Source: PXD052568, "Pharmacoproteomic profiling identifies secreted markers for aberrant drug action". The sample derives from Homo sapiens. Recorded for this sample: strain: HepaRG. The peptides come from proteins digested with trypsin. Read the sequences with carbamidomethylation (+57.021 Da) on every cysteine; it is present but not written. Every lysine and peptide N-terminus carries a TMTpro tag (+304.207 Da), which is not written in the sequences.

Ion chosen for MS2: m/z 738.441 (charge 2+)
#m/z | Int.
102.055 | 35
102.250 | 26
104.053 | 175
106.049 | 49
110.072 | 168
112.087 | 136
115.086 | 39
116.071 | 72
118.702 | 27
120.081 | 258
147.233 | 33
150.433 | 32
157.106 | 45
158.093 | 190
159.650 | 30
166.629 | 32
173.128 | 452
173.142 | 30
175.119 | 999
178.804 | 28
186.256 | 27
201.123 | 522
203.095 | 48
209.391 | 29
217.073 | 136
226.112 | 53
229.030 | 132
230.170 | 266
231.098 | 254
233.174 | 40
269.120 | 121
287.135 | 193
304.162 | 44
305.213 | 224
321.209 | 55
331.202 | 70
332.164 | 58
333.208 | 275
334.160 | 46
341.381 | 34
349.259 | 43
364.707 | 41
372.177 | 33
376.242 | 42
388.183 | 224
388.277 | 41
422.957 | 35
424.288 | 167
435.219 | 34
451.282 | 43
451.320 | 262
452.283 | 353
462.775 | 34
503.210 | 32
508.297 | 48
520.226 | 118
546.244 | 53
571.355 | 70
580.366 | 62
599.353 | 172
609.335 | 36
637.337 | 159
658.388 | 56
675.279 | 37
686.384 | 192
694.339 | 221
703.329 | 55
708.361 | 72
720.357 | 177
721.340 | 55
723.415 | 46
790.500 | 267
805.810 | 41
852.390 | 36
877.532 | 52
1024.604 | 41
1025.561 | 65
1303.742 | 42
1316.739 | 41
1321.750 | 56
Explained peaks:
ion	m/z
b1	452.283
y4	790.500
y1	451.320
Imm-F	120.081
cleaved tag	305.213
b3	686.384
b2	599.353
a1	424.288
a2	571.355
b6	1025.561
a3	658.388
y5	877.532
y6	1024.604
Imm-E	102.055
Peptide call: FFSPELK
Reliability: 75%
Lower-ranked matches: none close
Precursor neutral mass: 1474.867 Da